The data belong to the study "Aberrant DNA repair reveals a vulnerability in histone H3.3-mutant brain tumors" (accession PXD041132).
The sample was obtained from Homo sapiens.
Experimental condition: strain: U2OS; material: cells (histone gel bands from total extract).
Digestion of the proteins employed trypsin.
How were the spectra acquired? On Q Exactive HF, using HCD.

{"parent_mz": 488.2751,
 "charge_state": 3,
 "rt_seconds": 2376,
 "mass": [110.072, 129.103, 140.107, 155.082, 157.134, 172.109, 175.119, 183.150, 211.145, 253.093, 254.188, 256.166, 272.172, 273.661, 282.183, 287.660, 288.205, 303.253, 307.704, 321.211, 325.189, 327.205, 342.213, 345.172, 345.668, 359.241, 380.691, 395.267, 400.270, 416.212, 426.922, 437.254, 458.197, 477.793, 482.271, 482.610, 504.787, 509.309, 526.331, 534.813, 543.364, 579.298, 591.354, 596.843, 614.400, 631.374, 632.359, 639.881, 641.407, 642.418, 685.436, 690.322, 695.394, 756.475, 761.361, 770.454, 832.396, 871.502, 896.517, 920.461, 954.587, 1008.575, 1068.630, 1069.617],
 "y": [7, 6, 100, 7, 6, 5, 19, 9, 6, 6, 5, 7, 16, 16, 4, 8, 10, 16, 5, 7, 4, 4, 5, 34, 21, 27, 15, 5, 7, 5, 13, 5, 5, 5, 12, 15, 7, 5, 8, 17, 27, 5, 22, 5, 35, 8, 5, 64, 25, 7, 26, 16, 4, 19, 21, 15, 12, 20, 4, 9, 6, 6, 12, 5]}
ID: QAAK(+56.03)HDAAAK(+56.03)ALR (prob. 90%)
Molecular formula: C63H107N21O19 | Precursor mass error: -1.2 ppm | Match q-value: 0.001 | Protein: Double-stranded RNA-binding protein Staufen homolog 1 (STAU1, O95793) | Protein positions: 146-158 | Species: Homo sapiens | Precursor neutral mass: 1461.803 Da | Order not fixed by the main ion series: Q1-A2
Peak labels: immonium H at 110.072 | a2 at 172.109 | y1 at 175.119 | internal HD at 253.093 | internal AK(+56.03) at 256.166 | b5-H2O++ at 287.660 | y2 at 288.205 | y5++ at 307.704 | internal AAK(+56.03) at 327.205 | y3-NH3 at 342.213 | b6-H2O++ at 345.172 | b6-NH3++ at 345.668 | y3 at 359.241 | b7-H2O++ at 380.691 | b8-H2O++ at 416.212 | b4-H2O at 437.254 | parent-H2O+++ at 482.271 | parent-H2O+++ 13C at 482.610 | y9++ at 504.787 | y4-NH3 at 526.331 | y4 at 543.364 | y10++ at 596.843 | y5 at 614.400 | y11++ at 632.359 | y6 at 685.436 | b6-NH3 at 690.322 | y7 at 756.475 | b7-NH3 at 761.361 | b8-NH3 at 832.396 | y8 at 871.502 | b9 at 920.461